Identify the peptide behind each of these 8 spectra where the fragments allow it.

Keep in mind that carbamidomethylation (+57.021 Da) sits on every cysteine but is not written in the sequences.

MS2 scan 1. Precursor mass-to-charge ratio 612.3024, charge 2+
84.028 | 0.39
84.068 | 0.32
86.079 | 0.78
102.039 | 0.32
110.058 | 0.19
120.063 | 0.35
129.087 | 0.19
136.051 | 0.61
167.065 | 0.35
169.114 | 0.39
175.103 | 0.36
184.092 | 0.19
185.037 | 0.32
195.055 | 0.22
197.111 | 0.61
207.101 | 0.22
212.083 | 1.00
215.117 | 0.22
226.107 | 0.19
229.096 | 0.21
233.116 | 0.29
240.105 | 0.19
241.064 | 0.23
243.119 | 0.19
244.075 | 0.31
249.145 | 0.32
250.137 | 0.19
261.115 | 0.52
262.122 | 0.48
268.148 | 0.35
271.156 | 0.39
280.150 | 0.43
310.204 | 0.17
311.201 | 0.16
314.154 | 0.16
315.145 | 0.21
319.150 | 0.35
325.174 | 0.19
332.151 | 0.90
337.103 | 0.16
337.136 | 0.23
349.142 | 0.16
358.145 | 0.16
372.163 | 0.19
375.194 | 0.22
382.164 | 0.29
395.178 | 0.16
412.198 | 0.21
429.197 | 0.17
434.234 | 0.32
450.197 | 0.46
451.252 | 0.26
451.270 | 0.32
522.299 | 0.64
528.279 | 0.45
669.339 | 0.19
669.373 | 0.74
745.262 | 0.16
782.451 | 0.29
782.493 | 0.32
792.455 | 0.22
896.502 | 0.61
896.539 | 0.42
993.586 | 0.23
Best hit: DDPNIFAYLR
Certainty: 0.90
Precursor error: -6.5 ppm; Protein's organism: Bacillus subtilis; Order taken from the database: D1-P3, Y8-R10
Fragment matches:
84.028 | 0.39 = ?
84.068 | 0.32 = ?
86.079 | 0.78 = ?
102.039 | 0.32 = ?
110.058 | 0.19 = ?
120.063 | 0.35 = ?
129.087 | 0.19 = ?
136.051 | 0.61 = ?
167.065 | 0.35 = ?
169.114 | 0.39 = ?
175.103 | 0.36 = ?
184.092 | 0.19 = ?
185.037 | 0.32 = ?
195.055 | 0.22 = ?
197.111 | 0.61 = ?
207.101 | 0.22 = ?
212.083 | 1.00 = ?
215.117 | 0.22 = ?
226.107 | 0.19 = ?
229.096 | 0.21 = ?
233.116 | 0.29 = ?
240.105 | 0.19 = ?
241.064 | 0.23 = ?
243.119 | 0.19 = ?
244.075 | 0.31 = ?
249.145 | 0.32 = ?
250.137 | 0.19 = ?
261.115 | 0.52 = ?
262.122 | 0.48 = ?
268.148 | 0.35 = ?
271.156 | 0.39 = ?
280.150 | 0.43 = ?
310.204 | 0.17 = ?
311.201 | 0.16 = ?
314.154 | 0.16 = ?
315.145 | 0.21 = ?
319.150 | 0.35 = ?
325.174 | 0.19 = ?
332.151 | 0.90 = ?
337.103 | 0.16 = ?
337.136 | 0.23 = ?
349.142 | 0.16 = ?
358.145 | 0.16 = ?
372.163 | 0.19 = ?
375.194 | 0.22 = ?
382.164 | 0.29 = ?
395.178 | 0.16 = ?
412.198 | 0.21 = ?
429.197 | 0.17 = ?
434.234 | 0.32 = y3-NH3
450.197 | 0.46 = ?
451.252 | 0.26 = ?
451.270 | 0.32 = y3
522.299 | 0.64 = y4
528.279 | 0.45 = ?
669.339 | 0.19 = ?
669.373 | 0.74 = y5
745.262 | 0.16 = ?
782.451 | 0.29 = y6
782.493 | 0.32 = ?
792.455 | 0.22 = ?
896.502 | 0.61 = y7
896.539 | 0.42 = ?
993.586 | 0.23 = ?

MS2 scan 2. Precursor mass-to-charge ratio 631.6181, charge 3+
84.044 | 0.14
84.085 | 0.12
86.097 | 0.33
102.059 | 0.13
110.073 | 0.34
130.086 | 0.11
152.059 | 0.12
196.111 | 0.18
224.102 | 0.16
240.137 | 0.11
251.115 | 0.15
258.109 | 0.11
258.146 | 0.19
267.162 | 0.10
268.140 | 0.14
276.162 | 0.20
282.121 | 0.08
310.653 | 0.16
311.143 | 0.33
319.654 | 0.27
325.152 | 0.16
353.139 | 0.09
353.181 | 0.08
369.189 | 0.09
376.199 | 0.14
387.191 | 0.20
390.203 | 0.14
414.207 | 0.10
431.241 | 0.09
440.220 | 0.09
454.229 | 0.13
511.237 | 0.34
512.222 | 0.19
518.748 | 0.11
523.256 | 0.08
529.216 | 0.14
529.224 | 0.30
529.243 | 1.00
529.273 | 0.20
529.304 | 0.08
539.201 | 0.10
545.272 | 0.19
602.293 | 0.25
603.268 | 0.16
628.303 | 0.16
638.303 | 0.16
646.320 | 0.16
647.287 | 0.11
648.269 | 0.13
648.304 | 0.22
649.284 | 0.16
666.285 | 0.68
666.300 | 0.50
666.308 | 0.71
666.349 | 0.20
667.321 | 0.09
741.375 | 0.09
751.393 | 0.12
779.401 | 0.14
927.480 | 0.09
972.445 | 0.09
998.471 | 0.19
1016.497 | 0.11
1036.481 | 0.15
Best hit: QREDHIAGEITS[+79.9663]AEEK
Certainty: 0.50
Not ruled out: QREDHIAGEIT[+79.9663]SAEEK, probability 0.35
Protein's organism: Bacillus subtilis
Fragment matches under the best match:
84.044 | 0.14 = Imm-E-H2O
84.085 | 0.12 = ?
86.097 | 0.33 = Imm-L/I
102.059 | 0.13 = ?
110.073 | 0.34 = Imm-H
130.086 | 0.11 = y1-NH3
152.059 | 0.12 = ?
196.111 | 0.18 = ?
224.102 | 0.16 = ?
240.137 | 0.11 = ?
251.115 | 0.15 = ?
258.109 | 0.11 = internal AGE
258.146 | 0.19 = y2-H2O
267.162 | 0.10 = b2-H2O
268.140 | 0.14 = b2-NH3
276.162 | 0.20 = y2
282.121 | 0.08 = ?
310.653 | 0.16 = ?
311.143 | 0.33 = ?
319.654 | 0.27 = ?
325.152 | 0.16 = ?
353.139 | 0.09 = ?
353.181 | 0.08 = ?
369.189 | 0.09 = ?
376.199 | 0.14 = ?
387.191 | 0.20 = y3-H2O
390.203 | 0.14 = b6^2+
414.207 | 0.10 = b3
431.241 | 0.09 = ?
440.220 | 0.09 = ?
454.229 | 0.13 = b8^2+
511.237 | 0.34 = b4-H2O
512.222 | 0.19 = b4-NH3
518.748 | 0.11 = b9^2+
523.256 | 0.08 = ?
529.216 | 0.14 = ?
529.224 | 0.30 = ?
529.243 | 1.00 = b4
529.273 | 0.20 = ?
529.304 | 0.08 = ?
539.201 | 0.10 = ?
545.272 | 0.19 = ?
602.293 | 0.25 = ?
603.268 | 0.16 = ?
628.303 | 0.16 = ?
638.303 | 0.16 = a5
646.320 | 0.16 = y6-H3PO4
647.287 | 0.11 = ?
648.269 | 0.13 = ?
648.304 | 0.22 = ?
649.284 | 0.16 = b5-NH3
666.285 | 0.68 = ?
666.300 | 0.50 = b5
666.308 | 0.71 = ?
666.349 | 0.20 = ?
667.321 | 0.09 = ?
741.375 | 0.09 = ?
751.393 | 0.12 = ?
779.401 | 0.14 = ?
927.480 | 0.09 = ?
972.445 | 0.09 = ?
998.471 | 0.19 = ?
1016.497 | 0.11 = y10-H3PO4
1036.481 | 0.15 = b9

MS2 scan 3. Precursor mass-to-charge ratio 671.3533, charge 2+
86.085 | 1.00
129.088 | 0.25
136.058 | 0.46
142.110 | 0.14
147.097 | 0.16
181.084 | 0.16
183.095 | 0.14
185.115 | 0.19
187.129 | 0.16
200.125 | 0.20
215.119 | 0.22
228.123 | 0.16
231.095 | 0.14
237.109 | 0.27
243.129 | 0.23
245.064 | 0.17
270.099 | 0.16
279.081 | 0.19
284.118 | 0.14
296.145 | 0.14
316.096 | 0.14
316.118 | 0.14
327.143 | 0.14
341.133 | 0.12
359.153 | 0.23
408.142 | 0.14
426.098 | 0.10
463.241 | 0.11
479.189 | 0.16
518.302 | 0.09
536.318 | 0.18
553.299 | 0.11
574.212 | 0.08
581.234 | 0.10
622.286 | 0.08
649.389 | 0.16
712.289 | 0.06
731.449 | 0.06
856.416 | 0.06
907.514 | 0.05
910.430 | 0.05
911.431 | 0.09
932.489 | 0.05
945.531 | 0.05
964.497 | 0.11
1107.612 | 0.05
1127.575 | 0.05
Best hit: ITYDEAIEFLK
Certainty: 0.90
Precursor error: +4.2 ppm; Protein's organism: Bacillus subtilis; Order taken from the database: I1-T2, D4-A6, E8-K11
Fragment matches:
86.085 | 1.00 = ?
129.088 | 0.25 = ?
136.058 | 0.46 = ?
142.110 | 0.14 = ?
147.097 | 0.16 = ?
181.084 | 0.16 = ?
183.095 | 0.14 = ?
185.115 | 0.19 = ?
187.129 | 0.16 = ?
200.125 | 0.20 = ?
215.119 | 0.22 = ?
228.123 | 0.16 = ?
231.095 | 0.14 = ?
237.109 | 0.27 = ?
243.129 | 0.23 = ?
245.064 | 0.17 = ?
270.099 | 0.16 = ?
279.081 | 0.19 = ?
284.118 | 0.14 = ?
296.145 | 0.14 = ?
316.096 | 0.14 = ?
316.118 | 0.14 = ?
327.143 | 0.14 = ?
341.133 | 0.12 = ?
359.153 | 0.23 = ?
408.142 | 0.14 = ?
426.098 | 0.10 = ?
463.241 | 0.11 = ?
479.189 | 0.16 = ?
518.302 | 0.09 = y4-H2O
536.318 | 0.18 = y4
553.299 | 0.11 = ?
574.212 | 0.08 = ?
581.234 | 0.10 = ?
622.286 | 0.08 = ?
649.389 | 0.16 = y5
712.289 | 0.06 = ?
731.449 | 0.06 = ?
856.416 | 0.06 = ?
907.514 | 0.05 = ?
910.430 | 0.05 = ?
911.431 | 0.09 = ?
932.489 | 0.05 = ?
945.531 | 0.05 = ?
964.497 | 0.11 = y8
1107.612 | 0.05 = ?
1127.575 | 0.05 = y9

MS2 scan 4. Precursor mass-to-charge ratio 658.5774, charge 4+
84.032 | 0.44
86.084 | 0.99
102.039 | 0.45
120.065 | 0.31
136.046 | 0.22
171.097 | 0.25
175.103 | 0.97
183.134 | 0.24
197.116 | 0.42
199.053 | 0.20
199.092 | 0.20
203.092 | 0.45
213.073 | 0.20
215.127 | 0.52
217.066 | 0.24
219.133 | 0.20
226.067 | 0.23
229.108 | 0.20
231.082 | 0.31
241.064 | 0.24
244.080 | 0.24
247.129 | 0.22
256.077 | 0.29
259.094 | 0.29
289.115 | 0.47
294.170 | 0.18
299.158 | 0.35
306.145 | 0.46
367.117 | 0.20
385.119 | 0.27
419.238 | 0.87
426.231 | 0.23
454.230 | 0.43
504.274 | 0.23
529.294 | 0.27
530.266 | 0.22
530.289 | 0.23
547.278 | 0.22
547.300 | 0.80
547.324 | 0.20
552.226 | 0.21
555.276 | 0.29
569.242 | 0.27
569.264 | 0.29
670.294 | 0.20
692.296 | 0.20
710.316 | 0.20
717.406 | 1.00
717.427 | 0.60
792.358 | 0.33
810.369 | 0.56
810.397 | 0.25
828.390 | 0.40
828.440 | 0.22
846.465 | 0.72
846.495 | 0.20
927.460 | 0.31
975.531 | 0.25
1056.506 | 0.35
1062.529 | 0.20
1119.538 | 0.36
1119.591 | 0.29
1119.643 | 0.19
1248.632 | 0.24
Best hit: TPINEDGTVEIITEGSEEGLQIMR
Certainty: 0.90
Precursor error: +2.3 ppm; Protein's organism: Bacillus subtilis; Order taken from the database: T1-N4, G7-V9, E10-E14, S16-E17, G19-L20, I22-R24
Fragment matches:
84.032 | 0.44 = ?
86.084 | 0.99 = ?
102.039 | 0.45 = ?
120.065 | 0.31 = ?
136.046 | 0.22 = ?
171.097 | 0.25 = ?
175.103 | 0.97 = ?
183.134 | 0.24 = ?
197.116 | 0.42 = ?
199.053 | 0.20 = ?
199.092 | 0.20 = ?
203.092 | 0.45 = ?
213.073 | 0.20 = ?
215.127 | 0.52 = ?
217.066 | 0.24 = ?
219.133 | 0.20 = ?
226.067 | 0.23 = ?
229.108 | 0.20 = ?
231.082 | 0.31 = ?
241.064 | 0.24 = ?
244.080 | 0.24 = ?
247.129 | 0.22 = ?
256.077 | 0.29 = ?
259.094 | 0.29 = ?
289.115 | 0.47 = ?
294.170 | 0.18 = ?
299.158 | 0.35 = ?
306.145 | 0.46 = ?
367.117 | 0.20 = ?
385.119 | 0.27 = ?
419.238 | 0.87 = y3
426.231 | 0.23 = b4
454.230 | 0.43 = internal PINE
504.274 | 0.23 = ?
529.294 | 0.27 = y4-H2O
530.266 | 0.22 = y4-NH3
530.289 | 0.23 = ?
547.278 | 0.22 = ?
547.300 | 0.80 = y4
547.324 | 0.20 = ?
552.226 | 0.21 = ?
555.276 | 0.29 = b5
569.242 | 0.27 = ?
569.264 | 0.29 = ?
670.294 | 0.20 = b6
692.296 | 0.20 = ?
710.316 | 0.20 = ?
717.406 | 1.00 = y6
717.427 | 0.60 = ?
792.358 | 0.33 = ?
810.369 | 0.56 = b8-H2O
810.397 | 0.25 = ?
828.390 | 0.40 = ?
828.440 | 0.22 = y7-H2O
846.465 | 0.72 = y7
846.495 | 0.20 = ?
927.460 | 0.31 = b9
975.531 | 0.25 = ?
1056.506 | 0.35 = ?
1062.529 | 0.20 = y9
1119.538 | 0.36 = y10
1119.591 | 0.29 = ?
1119.643 | 0.19 = ?
1248.632 | 0.24 = ?

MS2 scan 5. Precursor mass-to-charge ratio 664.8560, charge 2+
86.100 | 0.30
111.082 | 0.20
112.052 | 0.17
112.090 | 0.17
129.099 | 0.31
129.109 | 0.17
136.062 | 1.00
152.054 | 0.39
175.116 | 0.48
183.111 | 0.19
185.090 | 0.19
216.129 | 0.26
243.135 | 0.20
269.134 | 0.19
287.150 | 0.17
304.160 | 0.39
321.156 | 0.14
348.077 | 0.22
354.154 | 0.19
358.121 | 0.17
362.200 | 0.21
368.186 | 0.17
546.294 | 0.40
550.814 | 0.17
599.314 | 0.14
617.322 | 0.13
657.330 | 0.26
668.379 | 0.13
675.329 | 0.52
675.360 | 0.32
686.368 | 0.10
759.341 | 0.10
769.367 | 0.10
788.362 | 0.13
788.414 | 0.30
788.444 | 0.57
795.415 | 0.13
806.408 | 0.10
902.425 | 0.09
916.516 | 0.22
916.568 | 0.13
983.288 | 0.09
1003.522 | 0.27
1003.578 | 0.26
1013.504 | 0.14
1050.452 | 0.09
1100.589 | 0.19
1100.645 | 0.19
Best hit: IDPSKLELEER
Certainty: 0.99
Precursor error: -0.7 ppm; Protein's organism: Bacillus subtilis; Order taken from the database: I1-D2, P3-S4, E7-E9
Fragment matches:
86.100 | 0.30 = ?
111.082 | 0.20 = ?
112.052 | 0.17 = ?
112.090 | 0.17 = ?
129.099 | 0.31 = ?
129.109 | 0.17 = ?
136.062 | 1.00 = ?
152.054 | 0.39 = ?
175.116 | 0.48 = y1
183.111 | 0.19 = ?
185.090 | 0.19 = ?
216.129 | 0.26 = ?
243.135 | 0.20 = ?
269.134 | 0.19 = ?
287.150 | 0.17 = ?
304.160 | 0.39 = y2
321.156 | 0.14 = ?
348.077 | 0.22 = ?
354.154 | 0.19 = ?
358.121 | 0.17 = ?
362.200 | 0.21 = ?
368.186 | 0.17 = ?
546.294 | 0.40 = ?
550.814 | 0.17 = ?
599.314 | 0.14 = ?
617.322 | 0.13 = ?
657.330 | 0.26 = ?
668.379 | 0.13 = ?
675.329 | 0.52 = y5
675.360 | 0.32 = ?
686.368 | 0.10 = ?
759.341 | 0.10 = ?
769.367 | 0.10 = ?
788.362 | 0.13 = ?
788.414 | 0.30 = y6
788.444 | 0.57 = ?
795.415 | 0.13 = ?
806.408 | 0.10 = ?
902.425 | 0.09 = ?
916.516 | 0.22 = y7
916.568 | 0.13 = ?
983.288 | 0.09 = ?
1003.522 | 0.27 = ?
1003.578 | 0.26 = ?
1013.504 | 0.14 = ?
1050.452 | 0.09 = ?
1100.589 | 0.19 = y9
1100.645 | 0.19 = ?

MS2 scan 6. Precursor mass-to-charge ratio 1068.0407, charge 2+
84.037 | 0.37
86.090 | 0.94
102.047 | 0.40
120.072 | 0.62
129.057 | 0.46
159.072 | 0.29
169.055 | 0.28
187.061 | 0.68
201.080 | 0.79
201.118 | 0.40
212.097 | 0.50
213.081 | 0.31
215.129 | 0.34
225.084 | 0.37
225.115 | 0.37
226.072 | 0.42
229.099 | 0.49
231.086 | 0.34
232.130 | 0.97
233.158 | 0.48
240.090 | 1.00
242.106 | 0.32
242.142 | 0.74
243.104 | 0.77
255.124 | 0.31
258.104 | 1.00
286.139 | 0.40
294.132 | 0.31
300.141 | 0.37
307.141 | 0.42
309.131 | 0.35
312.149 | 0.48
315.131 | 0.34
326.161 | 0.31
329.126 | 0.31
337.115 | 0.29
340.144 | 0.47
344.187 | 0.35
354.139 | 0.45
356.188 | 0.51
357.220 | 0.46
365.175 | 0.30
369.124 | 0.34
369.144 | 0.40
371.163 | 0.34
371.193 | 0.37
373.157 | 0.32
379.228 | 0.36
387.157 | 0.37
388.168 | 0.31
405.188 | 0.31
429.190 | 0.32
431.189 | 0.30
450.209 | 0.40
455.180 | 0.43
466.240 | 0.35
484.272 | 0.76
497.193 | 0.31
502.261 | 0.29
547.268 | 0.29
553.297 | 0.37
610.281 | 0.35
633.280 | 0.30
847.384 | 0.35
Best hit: EGAEQIIS[+79.9663]EIQNQLQNLK
Certainty: 0.60
Not ruled out: none of these, probability 0.40
Fragment matches:
84.037 | 0.37 = ?
86.090 | 0.94 = ?
102.047 | 0.40 = ?
120.072 | 0.62 = ?
129.057 | 0.46 = ?
159.072 | 0.29 = ?
169.055 | 0.28 = ?
187.061 | 0.68 = ?
201.080 | 0.79 = ?
201.118 | 0.40 = ?
212.097 | 0.50 = ?
213.081 | 0.31 = ?
215.129 | 0.34 = ?
225.084 | 0.37 = ?
225.115 | 0.37 = ?
226.072 | 0.42 = ?
229.099 | 0.49 = ?
231.086 | 0.34 = ?
232.130 | 0.97 = ?
233.158 | 0.48 = ?
240.090 | 1.00 = ?
242.106 | 0.32 = ?
242.142 | 0.74 = ?
243.104 | 0.77 = ?
255.124 | 0.31 = ?
258.104 | 1.00 = b3
286.139 | 0.40 = ?
294.132 | 0.31 = ?
300.141 | 0.37 = ?
307.141 | 0.42 = ?
309.131 | 0.35 = ?
312.149 | 0.48 = ?
315.131 | 0.34 = ?
326.161 | 0.31 = ?
329.126 | 0.31 = ?
337.115 | 0.29 = ?
340.144 | 0.47 = ?
344.187 | 0.35 = ?
354.139 | 0.45 = ?
356.188 | 0.51 = ?
357.220 | 0.46 = y3-NH3
365.175 | 0.30 = ?
369.124 | 0.34 = ?
369.144 | 0.40 = b4-H2O
371.163 | 0.34 = ?
371.193 | 0.37 = ?
373.157 | 0.32 = ?
379.228 | 0.36 = ?
387.157 | 0.37 = b4
388.168 | 0.31 = ?
405.188 | 0.31 = ?
429.190 | 0.32 = ?
431.189 | 0.30 = ?
450.209 | 0.40 = ?
455.180 | 0.43 = ?
466.240 | 0.35 = ?
484.272 | 0.76 = ?
497.193 | 0.31 = b5-H2O
502.261 | 0.29 = ?
547.268 | 0.29 = ?
553.297 | 0.37 = ?
610.281 | 0.35 = b6-H2O
633.280 | 0.30 = ?
847.384 | 0.35 = ?

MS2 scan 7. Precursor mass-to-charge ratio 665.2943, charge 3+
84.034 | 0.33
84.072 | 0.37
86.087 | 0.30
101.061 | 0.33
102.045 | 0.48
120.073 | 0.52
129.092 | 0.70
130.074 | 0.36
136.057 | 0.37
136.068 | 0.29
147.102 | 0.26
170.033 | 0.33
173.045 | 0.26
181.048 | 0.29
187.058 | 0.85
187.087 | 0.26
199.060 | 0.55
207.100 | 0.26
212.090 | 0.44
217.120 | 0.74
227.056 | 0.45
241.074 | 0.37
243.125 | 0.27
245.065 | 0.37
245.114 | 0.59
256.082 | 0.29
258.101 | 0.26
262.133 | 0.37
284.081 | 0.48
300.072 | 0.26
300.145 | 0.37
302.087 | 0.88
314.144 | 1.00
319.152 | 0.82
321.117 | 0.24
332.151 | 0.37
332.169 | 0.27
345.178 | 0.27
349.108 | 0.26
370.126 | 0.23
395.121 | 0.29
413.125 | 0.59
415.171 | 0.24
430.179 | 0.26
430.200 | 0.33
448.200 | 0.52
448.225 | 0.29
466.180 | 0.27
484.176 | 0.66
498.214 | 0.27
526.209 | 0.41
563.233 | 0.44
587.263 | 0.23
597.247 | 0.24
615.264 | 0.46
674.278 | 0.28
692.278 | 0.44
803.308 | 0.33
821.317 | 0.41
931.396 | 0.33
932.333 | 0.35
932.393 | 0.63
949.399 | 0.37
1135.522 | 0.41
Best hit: EDGELAPFSVQEEDEGDK
Certainty: 0.90
Precursor error: +8.7 ppm; Protein's organism: Bacillus subtilis; Order taken from the database: E1-A6, P7-Q11, E15-K18
Fragment matches:
84.034 | 0.33 = ?
84.072 | 0.37 = ?
86.087 | 0.30 = ?
101.061 | 0.33 = ?
102.045 | 0.48 = ?
120.073 | 0.52 = ?
129.092 | 0.70 = ?
130.074 | 0.36 = ?
136.057 | 0.37 = ?
136.068 | 0.29 = ?
147.102 | 0.26 = ?
170.033 | 0.33 = ?
173.045 | 0.26 = ?
181.048 | 0.29 = ?
187.058 | 0.85 = ?
187.087 | 0.26 = ?
199.060 | 0.55 = ?
207.100 | 0.26 = ?
212.090 | 0.44 = ?
217.120 | 0.74 = ?
227.056 | 0.45 = ?
241.074 | 0.37 = ?
243.125 | 0.27 = ?
245.065 | 0.37 = ?
245.114 | 0.59 = y2-NH3
256.082 | 0.29 = ?
258.101 | 0.26 = ?
262.133 | 0.37 = ?
284.081 | 0.48 = ?
300.072 | 0.26 = ?
300.145 | 0.37 = ?
302.087 | 0.88 = ?
314.144 | 1.00 = ?
319.152 | 0.82 = ?
321.117 | 0.24 = ?
332.151 | 0.37 = ?
332.169 | 0.27 = ?
345.178 | 0.27 = ?
349.108 | 0.26 = ?
370.126 | 0.23 = ?
395.121 | 0.29 = ?
413.125 | 0.59 = ?
415.171 | 0.24 = ?
430.179 | 0.26 = ?
430.200 | 0.33 = ?
448.200 | 0.52 = y4
448.225 | 0.29 = ?
466.180 | 0.27 = ?
484.176 | 0.66 = ?
498.214 | 0.27 = ?
526.209 | 0.41 = ?
563.233 | 0.44 = y5
587.263 | 0.23 = ?
597.247 | 0.24 = b6-H2O
615.264 | 0.46 = b6
674.278 | 0.28 = ?
692.278 | 0.44 = y6
803.308 | 0.33 = y7-H2O
821.317 | 0.41 = y7
931.396 | 0.33 = ?
932.333 | 0.35 = ?
932.393 | 0.63 = ?
949.399 | 0.37 = ?
1135.522 | 0.41 = ?

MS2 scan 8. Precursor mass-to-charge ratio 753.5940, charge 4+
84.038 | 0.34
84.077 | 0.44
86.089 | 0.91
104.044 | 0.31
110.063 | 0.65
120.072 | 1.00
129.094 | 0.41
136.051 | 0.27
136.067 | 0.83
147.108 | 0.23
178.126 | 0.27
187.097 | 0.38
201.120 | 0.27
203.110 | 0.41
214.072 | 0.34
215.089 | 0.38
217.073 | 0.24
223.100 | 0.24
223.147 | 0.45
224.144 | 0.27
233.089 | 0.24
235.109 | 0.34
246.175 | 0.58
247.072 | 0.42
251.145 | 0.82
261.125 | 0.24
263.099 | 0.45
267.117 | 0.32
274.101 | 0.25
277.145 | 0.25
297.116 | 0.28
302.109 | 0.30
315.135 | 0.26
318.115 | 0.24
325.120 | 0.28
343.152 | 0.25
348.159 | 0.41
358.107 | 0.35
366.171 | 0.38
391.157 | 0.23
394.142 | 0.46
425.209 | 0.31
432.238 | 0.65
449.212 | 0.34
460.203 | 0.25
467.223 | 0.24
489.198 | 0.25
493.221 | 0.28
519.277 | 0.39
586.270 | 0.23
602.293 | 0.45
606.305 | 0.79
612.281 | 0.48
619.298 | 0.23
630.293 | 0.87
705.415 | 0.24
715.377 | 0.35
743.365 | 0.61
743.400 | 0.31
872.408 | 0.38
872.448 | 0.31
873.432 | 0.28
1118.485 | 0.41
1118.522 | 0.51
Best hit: HIDTYLEMDFMDVSSYGNSTVSSGEVK
Certainty: 0.90
Precursor error: +8.5 ppm; Protein's organism: Bacillus subtilis; Order taken from the database: H1-I2, M8-D9, F10-V21, G24-E25, V26-K27
Fragment matches:
84.038 | 0.34 = ?
84.077 | 0.44 = ?
86.089 | 0.91 = ?
104.044 | 0.31 = ?
110.063 | 0.65 = ?
120.072 | 1.00 = ?
129.094 | 0.41 = ?
136.051 | 0.27 = ?
136.067 | 0.83 = ?
147.108 | 0.23 = ?
178.126 | 0.27 = ?
187.097 | 0.38 = ?
201.120 | 0.27 = ?
203.110 | 0.41 = ?
214.072 | 0.34 = ?
215.089 | 0.38 = ?
217.073 | 0.24 = ?
223.100 | 0.24 = ?
223.147 | 0.45 = ?
224.144 | 0.27 = ?
233.089 | 0.24 = ?
235.109 | 0.34 = ?
246.175 | 0.58 = y2
247.072 | 0.42 = ?
251.145 | 0.82 = b2
261.125 | 0.24 = ?
263.099 | 0.45 = ?
267.117 | 0.32 = ?
274.101 | 0.25 = internal SGE
277.145 | 0.25 = ?
297.116 | 0.28 = ?
302.109 | 0.30 = ?
315.135 | 0.26 = ?
318.115 | 0.24 = ?
325.120 | 0.28 = ?
343.152 | 0.25 = ?
348.159 | 0.41 = b3-H2O
358.107 | 0.35 = ?
366.171 | 0.38 = b3
391.157 | 0.23 = ?
394.142 | 0.46 = internal MDF
425.209 | 0.31 = ?
432.238 | 0.65 = y4
449.212 | 0.34 = b4-H2O
460.203 | 0.25 = ?
467.223 | 0.24 = b4
489.198 | 0.25 = internal LEMD
493.221 | 0.28 = b8-H2O^2+
519.277 | 0.39 = y5
586.270 | 0.23 = ?
602.293 | 0.45 = a5
606.305 | 0.79 = y6
612.281 | 0.48 = b5-H2O
619.298 | 0.23 = ?
630.293 | 0.87 = b5
705.415 | 0.24 = ?
715.377 | 0.35 = a6
743.365 | 0.61 = b6
743.400 | 0.31 = ?
872.408 | 0.38 = b7
872.448 | 0.31 = ?
873.432 | 0.28 = ?
1118.485 | 0.41 = b9
1118.522 | 0.51 = ?

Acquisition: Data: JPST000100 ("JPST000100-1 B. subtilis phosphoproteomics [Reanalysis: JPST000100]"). Sample origin: Bacillus subtilis. Protease: trypsin. Spectra were acquired on TripleTOF 5600.